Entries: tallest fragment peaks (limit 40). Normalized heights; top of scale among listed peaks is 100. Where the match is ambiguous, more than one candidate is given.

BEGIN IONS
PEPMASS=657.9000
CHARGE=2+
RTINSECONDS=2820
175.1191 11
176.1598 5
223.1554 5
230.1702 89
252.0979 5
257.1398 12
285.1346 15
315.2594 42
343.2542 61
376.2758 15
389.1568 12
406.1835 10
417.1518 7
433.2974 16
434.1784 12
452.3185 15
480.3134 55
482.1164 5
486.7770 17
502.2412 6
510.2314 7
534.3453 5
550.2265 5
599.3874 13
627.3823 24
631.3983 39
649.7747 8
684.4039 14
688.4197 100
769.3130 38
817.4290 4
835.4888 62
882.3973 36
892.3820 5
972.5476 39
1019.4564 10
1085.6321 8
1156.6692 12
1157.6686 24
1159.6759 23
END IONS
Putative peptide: [TMT6plex]-IHFGPTGK[TMT6plex] (confidence 99%)
Calculated monoisotopic mass: 1313.7862 Da
Precursor error: -0.5 ppm
Share of listed intensity explained: 71%
Bonds covered: 7 of 7
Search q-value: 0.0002
Precursor neutral mass: 1313.785 Da
Stretches of unproven order: none
Fragment ions:
mz,ion
376.2758,y1
433.2974,y2
534.3453,y3
631.3983,y4
688.4197,y5
835.4888,y6
972.5476,y7
486.7770,y7^2
343.2542,b1
480.3134,b2
627.3823,b3
684.4039,b4
315.2594,a1
452.3185,a2
599.3874,a3
257.1398,internal-HF-28
285.1346,internal-HF
230.1702,intact tag

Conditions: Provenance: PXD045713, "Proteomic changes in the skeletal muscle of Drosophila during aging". Sample organism: Drosophila melanogaster. Experimental condition: run type: fraction series; strain: w1118; material: thorax (skeletal muscle), male; mixed conditions: age 1 week and 8 weeks; fraction: 12. The peptides come from proteins digested with trypsin. Recorded with HCD fragmentation (instrument: Orbitrap Fusion).